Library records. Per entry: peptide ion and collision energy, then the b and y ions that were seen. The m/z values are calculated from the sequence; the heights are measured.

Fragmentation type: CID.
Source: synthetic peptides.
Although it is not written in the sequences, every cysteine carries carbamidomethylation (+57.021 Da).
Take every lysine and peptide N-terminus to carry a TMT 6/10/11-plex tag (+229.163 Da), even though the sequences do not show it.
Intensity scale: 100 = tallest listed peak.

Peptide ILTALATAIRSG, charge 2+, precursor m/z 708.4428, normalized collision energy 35
302.674,5 = y6²⁺
319.172,3 = y3
343.254,54 = b1
430.253,3 = y9²⁺
432.257,4 = y4
456.338,41 = b2
503.294,10 = y5
537.319,13 = y11²⁺
557.386,37 = b3
604.341,24 = y6
627.411,72 = b10²⁺
628.423,48 = b4
670.927,100 = b11²⁺
675.378,49 = y7
741.507,30 = b5
788.462,33 = y8
812.544,30 = b6
859.500,43 = y9
913.592,14 = b7
960.547,56 = y10
984.629,22 = b8
1073.631,80 = y11
1097.713,8 = b9

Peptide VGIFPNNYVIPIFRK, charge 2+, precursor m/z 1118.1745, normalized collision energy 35
329.239,6 = b1
376.276,13 = y1
386.260,22 = b2
499.344,42 = b3
532.377,4 = y2
551.371,2 = y7²⁺
646.413,46 = b4
679.445,5 = y3
689.924,1 = y9²⁺
743.465,3 = b5
746.945,2 = y10²⁺
792.529,3 = y4
795.472,18 = y11²⁺
857.508,5 = b6
869.006,10 = y12²⁺
889.582,79 = y5
925.548,2 = y13²⁺
930.540,9 = b14²⁺
954.059,23 = y14²⁺
971.551,13 = b7
1002.666,21 = y6
1101.735,17 = y7
1134.615,23 = b8
1233.683,27 = b9
1264.798,9 = y8
1346.767,35 = b10
1378.841,7 = y9
1492.884,5 = y10
1556.904,3 = b12
1589.937,100 = y11
1703.972,2 = b13
1737.005,29 = y12
1850.089,3 = y13
1860.073,6 = b14
1907.110,17 = y14

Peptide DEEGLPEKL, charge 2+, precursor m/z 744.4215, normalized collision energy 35
345.197,18 = b1
443.284,3 = y6²⁺
474.240,19 = b2
489.360,30 = y2
572.327,2 = y8²⁺
603.282,31 = b3
618.402,3 = y3
660.304,36 = b4
678.874,73 = b8²⁺
715.455,100 = y4
773.388,65 = b5
828.539,9 = y5
870.441,2 = b6
885.561,31 = y6
999.483,21 = b7
1014.603,16 = y7
1143.646,12 = y8